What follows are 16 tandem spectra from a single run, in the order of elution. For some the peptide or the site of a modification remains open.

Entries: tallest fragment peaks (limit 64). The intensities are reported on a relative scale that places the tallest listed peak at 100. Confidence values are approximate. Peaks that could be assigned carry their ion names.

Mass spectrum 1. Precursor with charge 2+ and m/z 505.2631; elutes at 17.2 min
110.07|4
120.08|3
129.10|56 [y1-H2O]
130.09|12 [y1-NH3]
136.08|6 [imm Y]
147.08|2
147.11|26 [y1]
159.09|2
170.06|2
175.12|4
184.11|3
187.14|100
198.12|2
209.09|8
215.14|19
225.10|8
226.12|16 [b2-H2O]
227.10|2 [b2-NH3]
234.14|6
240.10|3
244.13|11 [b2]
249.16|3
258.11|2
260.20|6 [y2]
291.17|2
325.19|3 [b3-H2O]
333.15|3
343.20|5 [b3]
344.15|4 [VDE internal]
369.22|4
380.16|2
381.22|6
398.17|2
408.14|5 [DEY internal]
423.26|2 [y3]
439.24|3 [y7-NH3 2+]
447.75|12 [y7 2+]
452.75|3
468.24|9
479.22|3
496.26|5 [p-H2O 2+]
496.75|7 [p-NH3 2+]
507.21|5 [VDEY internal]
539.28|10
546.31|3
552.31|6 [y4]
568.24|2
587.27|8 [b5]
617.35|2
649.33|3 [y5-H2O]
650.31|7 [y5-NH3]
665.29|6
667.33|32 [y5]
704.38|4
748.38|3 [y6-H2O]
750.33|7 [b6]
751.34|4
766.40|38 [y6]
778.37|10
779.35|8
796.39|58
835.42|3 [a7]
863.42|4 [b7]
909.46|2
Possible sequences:
1. DKVDEYIK (confidence 99%)

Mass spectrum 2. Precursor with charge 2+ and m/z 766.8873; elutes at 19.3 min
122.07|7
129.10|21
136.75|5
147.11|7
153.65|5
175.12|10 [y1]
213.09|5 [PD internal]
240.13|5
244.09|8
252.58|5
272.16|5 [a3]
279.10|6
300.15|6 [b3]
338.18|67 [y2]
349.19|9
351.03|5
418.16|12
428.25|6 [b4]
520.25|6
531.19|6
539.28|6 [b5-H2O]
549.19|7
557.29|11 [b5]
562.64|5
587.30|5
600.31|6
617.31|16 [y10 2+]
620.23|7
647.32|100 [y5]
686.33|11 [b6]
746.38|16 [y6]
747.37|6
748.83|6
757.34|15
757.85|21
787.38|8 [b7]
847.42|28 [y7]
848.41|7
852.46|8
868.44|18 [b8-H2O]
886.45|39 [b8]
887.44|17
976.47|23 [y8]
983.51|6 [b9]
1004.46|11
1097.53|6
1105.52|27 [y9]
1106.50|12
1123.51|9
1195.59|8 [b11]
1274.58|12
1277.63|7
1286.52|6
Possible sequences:
1. LGEKEETVPPDYR (confidence 99%)

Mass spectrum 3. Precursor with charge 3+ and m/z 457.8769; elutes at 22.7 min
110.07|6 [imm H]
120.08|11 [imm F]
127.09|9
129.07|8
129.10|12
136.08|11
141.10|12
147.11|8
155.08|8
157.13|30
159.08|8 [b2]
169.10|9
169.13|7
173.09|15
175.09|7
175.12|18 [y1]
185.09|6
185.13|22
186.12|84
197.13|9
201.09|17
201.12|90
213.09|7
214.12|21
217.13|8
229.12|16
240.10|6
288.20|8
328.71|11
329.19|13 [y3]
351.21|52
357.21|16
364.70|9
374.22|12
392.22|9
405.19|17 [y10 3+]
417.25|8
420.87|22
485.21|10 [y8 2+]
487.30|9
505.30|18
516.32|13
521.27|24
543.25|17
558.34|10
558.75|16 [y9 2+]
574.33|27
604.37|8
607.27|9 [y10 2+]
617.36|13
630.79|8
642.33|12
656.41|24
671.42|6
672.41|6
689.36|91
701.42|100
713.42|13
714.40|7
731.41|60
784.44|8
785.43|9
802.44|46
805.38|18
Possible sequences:
1. TGPFC[+57.0215]VDHEPGR (confidence 90%)

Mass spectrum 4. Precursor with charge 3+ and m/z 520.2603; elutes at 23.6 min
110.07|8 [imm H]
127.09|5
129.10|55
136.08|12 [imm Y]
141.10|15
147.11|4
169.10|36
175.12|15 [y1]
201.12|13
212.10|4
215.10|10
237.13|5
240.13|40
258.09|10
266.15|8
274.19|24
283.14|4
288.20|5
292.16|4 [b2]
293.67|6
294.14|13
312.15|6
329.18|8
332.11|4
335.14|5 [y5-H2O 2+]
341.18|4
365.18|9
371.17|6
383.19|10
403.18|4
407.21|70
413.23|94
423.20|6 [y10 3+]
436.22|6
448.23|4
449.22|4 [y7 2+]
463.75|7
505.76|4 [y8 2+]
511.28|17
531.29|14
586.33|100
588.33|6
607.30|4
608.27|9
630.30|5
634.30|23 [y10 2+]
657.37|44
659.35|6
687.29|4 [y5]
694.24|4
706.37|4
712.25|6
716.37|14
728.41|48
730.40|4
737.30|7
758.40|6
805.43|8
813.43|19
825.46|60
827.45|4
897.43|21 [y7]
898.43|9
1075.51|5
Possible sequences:
1. YKPC[+57.0215]LPLHTNC[+57.0215]R (confidence 90%)

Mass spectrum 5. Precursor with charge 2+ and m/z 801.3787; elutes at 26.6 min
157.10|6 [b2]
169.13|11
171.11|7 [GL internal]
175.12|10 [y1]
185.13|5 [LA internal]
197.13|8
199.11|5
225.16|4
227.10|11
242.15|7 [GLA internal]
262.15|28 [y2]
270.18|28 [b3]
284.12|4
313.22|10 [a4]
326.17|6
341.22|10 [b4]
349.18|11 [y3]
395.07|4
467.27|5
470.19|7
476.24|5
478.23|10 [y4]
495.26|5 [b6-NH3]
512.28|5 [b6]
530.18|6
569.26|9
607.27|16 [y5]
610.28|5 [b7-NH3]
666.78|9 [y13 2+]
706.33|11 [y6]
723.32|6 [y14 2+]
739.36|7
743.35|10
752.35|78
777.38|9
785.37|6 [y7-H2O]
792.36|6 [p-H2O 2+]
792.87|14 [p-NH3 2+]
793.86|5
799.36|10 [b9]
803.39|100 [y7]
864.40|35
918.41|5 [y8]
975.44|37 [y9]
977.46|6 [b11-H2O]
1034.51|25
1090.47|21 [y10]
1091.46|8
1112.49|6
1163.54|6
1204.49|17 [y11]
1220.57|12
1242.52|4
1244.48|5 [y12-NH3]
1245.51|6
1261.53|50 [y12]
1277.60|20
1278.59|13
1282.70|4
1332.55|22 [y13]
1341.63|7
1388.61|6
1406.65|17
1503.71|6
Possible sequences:
1. VGLAGNDGDPVEESSR (confidence 99%)
Likely also present: VPEGGEGISATEVDSR (2+), giving b2 197.13, b3 326.17, y4 476.24, b6 569.26, b8 739.36, y7 777.38, y8 864.40, y10 1034.51, y12 1220.57, y13 1277.60

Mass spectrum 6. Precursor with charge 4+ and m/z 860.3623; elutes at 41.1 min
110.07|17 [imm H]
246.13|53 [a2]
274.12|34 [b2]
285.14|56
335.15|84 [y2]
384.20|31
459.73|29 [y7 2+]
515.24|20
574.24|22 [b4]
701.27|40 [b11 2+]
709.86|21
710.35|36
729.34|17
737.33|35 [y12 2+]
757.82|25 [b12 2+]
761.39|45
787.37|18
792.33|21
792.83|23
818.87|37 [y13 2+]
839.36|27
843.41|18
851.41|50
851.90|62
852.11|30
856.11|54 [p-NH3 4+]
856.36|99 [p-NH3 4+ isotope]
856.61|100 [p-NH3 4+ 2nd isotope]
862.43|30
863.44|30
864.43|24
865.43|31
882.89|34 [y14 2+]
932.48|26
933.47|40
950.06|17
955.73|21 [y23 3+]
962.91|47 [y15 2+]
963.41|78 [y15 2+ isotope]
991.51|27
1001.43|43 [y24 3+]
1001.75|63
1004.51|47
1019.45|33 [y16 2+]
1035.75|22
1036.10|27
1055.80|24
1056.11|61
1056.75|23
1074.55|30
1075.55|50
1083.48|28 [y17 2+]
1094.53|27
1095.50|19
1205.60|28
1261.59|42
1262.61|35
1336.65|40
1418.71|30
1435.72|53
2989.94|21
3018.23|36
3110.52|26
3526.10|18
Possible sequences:
1. C[+57.0215]LYHTEGDHC[+57.0215]QLC[+57.0215]QYGYYGDALRQDC[+57.0215]R (confidence 90%)

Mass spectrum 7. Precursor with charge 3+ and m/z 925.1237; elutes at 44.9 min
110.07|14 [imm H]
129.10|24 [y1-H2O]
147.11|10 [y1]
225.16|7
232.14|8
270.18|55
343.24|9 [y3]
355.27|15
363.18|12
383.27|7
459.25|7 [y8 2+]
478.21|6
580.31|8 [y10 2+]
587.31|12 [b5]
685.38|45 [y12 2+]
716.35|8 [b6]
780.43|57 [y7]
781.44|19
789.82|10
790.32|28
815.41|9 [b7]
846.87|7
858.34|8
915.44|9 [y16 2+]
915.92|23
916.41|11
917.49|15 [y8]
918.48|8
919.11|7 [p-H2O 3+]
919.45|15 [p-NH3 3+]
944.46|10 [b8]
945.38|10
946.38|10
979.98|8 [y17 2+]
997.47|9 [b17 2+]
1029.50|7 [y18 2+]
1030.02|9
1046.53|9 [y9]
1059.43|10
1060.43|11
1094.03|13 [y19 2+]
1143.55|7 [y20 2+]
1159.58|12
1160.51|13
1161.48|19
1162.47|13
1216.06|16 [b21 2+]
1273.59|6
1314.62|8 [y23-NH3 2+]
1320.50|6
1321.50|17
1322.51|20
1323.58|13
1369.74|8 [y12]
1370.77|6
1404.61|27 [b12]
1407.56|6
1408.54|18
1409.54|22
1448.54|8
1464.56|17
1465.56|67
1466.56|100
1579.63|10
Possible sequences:
1. KTEEVEVESEEDPILEHPPENPVK (confidence 99%)

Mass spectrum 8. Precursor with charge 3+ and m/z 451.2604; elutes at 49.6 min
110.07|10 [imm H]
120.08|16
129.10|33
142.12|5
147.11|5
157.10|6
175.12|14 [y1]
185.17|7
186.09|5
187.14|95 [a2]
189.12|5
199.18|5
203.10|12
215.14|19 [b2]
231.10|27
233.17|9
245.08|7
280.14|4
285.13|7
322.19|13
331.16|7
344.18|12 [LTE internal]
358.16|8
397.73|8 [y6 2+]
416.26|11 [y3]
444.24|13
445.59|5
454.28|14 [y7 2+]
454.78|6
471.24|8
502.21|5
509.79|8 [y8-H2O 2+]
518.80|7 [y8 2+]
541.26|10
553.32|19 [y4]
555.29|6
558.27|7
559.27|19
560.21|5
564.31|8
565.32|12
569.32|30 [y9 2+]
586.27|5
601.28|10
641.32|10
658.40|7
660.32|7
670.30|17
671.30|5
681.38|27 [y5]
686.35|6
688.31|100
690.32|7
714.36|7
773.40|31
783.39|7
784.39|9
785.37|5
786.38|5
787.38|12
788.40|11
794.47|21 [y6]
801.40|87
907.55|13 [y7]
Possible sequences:
1. TLTEILQHQIR (confidence 99%)

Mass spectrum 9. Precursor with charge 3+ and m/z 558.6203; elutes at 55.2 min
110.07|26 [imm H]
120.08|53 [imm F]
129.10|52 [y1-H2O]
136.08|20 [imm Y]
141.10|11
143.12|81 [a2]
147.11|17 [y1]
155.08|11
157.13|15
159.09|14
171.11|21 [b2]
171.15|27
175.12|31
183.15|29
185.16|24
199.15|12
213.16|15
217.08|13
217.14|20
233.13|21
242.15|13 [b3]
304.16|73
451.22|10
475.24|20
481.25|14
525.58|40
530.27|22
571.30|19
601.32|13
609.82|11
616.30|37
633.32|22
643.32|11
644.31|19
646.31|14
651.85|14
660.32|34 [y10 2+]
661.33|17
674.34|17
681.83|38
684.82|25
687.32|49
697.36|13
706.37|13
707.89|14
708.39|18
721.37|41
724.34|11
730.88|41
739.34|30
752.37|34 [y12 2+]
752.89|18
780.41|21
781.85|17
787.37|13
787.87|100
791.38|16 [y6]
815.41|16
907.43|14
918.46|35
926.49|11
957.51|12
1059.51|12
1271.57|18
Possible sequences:
1. GIAILDYHFHTC[+57.0215]VK (confidence 90%)
Likely also present: QAQYLGMPINGPFKPDHYR (4+), giving y1 175.12, y3 475.24, b6 661.33, y5 687.32, y6 815.41

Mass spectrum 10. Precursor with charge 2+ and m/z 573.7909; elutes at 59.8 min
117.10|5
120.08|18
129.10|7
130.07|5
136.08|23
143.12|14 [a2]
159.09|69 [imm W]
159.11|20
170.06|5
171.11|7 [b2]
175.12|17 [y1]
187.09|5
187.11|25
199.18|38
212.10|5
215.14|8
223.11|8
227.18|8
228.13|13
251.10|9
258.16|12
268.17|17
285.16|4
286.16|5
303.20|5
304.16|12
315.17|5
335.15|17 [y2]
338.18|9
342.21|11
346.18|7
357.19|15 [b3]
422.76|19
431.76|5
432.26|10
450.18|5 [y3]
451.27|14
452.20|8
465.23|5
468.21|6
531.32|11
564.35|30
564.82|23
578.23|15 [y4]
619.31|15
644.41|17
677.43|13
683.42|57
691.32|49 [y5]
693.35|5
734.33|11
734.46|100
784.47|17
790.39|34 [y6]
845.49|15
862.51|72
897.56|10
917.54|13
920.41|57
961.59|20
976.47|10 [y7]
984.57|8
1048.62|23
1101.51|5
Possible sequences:
1. GLWVLQDC[+57.0215]R (confidence 99%)

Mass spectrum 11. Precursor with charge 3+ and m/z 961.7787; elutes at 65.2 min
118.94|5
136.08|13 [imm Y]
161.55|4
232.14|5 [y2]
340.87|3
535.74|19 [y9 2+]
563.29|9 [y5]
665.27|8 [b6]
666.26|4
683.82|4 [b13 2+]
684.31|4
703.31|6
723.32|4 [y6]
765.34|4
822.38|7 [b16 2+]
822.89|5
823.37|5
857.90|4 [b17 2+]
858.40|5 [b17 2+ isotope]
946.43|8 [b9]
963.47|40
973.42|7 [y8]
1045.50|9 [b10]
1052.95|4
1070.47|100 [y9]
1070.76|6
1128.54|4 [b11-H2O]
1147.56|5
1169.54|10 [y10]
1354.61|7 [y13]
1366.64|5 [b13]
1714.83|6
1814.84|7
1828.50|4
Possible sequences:
1. YGHSGYPALVTYGYGGAVPSYC[+57.0215]PAYGR (confidence 90%)

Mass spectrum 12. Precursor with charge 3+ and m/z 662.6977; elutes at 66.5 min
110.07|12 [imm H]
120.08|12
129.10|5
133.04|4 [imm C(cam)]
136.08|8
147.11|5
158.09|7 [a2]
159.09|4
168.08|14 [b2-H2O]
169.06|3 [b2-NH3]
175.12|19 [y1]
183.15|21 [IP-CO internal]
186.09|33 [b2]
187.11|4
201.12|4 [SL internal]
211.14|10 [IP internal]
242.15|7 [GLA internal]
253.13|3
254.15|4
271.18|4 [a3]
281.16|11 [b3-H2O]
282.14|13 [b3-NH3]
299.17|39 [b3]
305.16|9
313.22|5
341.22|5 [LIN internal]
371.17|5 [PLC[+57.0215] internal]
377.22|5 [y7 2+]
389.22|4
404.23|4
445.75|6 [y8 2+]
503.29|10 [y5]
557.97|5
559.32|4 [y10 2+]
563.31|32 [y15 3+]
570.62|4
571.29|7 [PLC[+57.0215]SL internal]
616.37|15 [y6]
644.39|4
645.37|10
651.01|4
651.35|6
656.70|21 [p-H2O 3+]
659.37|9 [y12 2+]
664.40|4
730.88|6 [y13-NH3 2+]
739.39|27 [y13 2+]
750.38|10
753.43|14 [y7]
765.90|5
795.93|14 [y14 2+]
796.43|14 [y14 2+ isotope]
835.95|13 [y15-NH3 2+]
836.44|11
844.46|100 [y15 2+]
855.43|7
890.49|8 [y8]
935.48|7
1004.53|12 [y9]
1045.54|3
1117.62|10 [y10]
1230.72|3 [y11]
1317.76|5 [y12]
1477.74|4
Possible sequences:
1. QGIPLC[+57.0215]SLINHHLSGLAR (confidence 99%)

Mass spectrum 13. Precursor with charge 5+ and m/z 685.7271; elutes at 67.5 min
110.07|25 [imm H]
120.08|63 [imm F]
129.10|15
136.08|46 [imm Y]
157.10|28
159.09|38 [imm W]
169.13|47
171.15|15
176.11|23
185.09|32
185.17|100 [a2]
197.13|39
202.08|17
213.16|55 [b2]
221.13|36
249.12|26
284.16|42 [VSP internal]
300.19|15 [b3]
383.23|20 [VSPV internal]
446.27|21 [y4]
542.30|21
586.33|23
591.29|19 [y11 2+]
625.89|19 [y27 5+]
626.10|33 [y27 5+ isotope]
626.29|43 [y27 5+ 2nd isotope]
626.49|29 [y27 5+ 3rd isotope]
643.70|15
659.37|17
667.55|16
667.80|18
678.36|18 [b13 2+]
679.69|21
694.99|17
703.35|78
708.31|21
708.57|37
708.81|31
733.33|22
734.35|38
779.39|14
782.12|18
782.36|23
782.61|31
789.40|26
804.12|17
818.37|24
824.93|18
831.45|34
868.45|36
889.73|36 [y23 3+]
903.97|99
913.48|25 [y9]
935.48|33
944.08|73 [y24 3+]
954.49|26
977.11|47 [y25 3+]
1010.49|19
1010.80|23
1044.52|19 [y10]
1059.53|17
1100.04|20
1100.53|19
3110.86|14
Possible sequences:
1. LVSPVVYSQSSAHC[+57.0215]MTFWYHMSGSHVGTLR (confidence 90%)

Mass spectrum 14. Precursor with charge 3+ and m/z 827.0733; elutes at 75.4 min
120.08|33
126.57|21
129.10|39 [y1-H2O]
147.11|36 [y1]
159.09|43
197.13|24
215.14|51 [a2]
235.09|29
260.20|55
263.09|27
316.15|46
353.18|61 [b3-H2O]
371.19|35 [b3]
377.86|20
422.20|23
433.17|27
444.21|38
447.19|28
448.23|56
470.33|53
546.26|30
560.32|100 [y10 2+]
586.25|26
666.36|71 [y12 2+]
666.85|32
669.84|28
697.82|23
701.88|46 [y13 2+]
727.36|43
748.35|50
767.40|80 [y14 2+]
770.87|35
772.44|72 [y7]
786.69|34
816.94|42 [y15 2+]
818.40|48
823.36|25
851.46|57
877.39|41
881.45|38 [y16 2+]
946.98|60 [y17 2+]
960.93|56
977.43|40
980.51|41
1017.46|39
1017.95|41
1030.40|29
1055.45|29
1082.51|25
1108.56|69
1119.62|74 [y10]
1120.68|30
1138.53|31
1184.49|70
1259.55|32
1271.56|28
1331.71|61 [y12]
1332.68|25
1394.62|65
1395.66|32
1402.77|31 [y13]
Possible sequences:
1. ELQSEMEVMAPDPHLPVGMIQK (confidence 90%)

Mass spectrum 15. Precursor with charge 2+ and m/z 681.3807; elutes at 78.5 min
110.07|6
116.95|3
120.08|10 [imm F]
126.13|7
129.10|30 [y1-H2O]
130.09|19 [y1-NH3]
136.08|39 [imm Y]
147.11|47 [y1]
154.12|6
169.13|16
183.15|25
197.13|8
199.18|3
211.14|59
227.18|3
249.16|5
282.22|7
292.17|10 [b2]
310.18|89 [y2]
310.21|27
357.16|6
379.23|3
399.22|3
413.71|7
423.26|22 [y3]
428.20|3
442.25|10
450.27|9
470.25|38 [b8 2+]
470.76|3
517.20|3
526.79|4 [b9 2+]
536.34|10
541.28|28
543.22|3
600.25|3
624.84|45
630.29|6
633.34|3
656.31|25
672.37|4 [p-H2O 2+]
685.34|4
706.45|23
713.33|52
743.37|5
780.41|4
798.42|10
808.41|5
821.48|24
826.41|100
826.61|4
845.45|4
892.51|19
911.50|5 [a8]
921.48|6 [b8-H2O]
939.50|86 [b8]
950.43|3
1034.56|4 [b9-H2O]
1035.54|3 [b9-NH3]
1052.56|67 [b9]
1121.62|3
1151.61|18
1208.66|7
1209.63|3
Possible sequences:
1. KYFGKSLDLYK (confidence 55%)
2. KYFGKSDLLYK (confidence 15%)
Two adjacent residues could be the other way round.

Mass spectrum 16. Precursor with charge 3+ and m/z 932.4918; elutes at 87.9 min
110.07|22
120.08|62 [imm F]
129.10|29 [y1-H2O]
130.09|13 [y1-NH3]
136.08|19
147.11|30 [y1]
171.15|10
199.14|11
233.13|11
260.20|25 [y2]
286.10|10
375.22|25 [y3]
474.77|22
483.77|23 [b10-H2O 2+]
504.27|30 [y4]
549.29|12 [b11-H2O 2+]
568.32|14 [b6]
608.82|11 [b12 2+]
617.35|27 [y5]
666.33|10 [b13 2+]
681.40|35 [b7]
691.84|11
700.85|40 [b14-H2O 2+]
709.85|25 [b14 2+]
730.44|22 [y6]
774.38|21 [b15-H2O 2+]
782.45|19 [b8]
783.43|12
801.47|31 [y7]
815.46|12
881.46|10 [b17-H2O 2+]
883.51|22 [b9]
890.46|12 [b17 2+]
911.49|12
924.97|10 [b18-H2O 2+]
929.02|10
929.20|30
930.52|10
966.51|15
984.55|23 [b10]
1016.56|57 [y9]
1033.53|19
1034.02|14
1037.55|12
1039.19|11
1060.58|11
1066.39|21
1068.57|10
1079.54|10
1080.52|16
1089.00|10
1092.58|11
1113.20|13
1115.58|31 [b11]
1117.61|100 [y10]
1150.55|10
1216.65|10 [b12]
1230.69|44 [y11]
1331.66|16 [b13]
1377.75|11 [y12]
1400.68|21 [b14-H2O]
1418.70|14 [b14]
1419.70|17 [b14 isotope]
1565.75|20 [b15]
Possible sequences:
1. RGPTGVITTTMTDSFLTSQALLEDLK (confidence 99%)

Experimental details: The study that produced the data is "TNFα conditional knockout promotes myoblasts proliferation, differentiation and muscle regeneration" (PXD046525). In terms of species, the sample is from Mus musculus. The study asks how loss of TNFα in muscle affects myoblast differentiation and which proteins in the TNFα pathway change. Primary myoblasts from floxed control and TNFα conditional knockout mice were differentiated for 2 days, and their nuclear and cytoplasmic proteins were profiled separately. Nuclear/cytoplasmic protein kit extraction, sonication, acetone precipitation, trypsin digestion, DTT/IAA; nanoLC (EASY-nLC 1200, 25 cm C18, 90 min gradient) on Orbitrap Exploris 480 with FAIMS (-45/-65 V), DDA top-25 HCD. The proteins had been digested by trypsin. Note that the data were acquired on Orbitrap Exploris 480 with HCD fragmentation.